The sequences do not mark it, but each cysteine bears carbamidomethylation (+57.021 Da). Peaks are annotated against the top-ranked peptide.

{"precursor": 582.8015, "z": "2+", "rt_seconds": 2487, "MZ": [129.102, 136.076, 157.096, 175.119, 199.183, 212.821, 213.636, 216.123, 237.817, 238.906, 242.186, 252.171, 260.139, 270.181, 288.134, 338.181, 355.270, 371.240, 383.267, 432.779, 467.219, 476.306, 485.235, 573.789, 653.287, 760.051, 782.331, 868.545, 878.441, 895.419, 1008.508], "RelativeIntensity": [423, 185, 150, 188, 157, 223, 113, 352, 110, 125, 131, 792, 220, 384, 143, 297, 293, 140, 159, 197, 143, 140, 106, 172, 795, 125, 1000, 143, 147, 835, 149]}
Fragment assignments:
* 175.119 = y1 +R
* 338.181 = y2 +Y
* 467.219 = y3 +E
* 653.287 = y5 +GE
* 782.331 = y6 +E
* 895.419 = y7 +L
* 1008.508 = y8 +L
* 157.096 = b1 +[+27.9949]-K
* 270.181 = b2 +L
* 383.267 = b3 +L
* 252.171 = b2-H2O
* 129.102 = a1
* 242.186 = a2
* 355.270 = a3
* 573.789 = prec-H2O++
* 136.076 = Imm-Y
Proposed sequence: [+27.9949]-KLLEGEEYR
ID confidence: moderate, 75%
Lower-ranked matches: K[+27.9949]LLEGEEYR, very weak, 10%
Too few site-determining ions to place the modification firmly.
Neutral mass: 1163.588 Da

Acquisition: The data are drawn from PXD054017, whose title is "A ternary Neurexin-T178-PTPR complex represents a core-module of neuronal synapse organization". Organisms in this study: Mus musculus and Rattus norvegicus. The sample: genotype: T178B knockdown (shRNA); treatment: affinity purification with anti-PTPRS; method: Q Exactive HF-X, HCD top25. Digest: trypsin.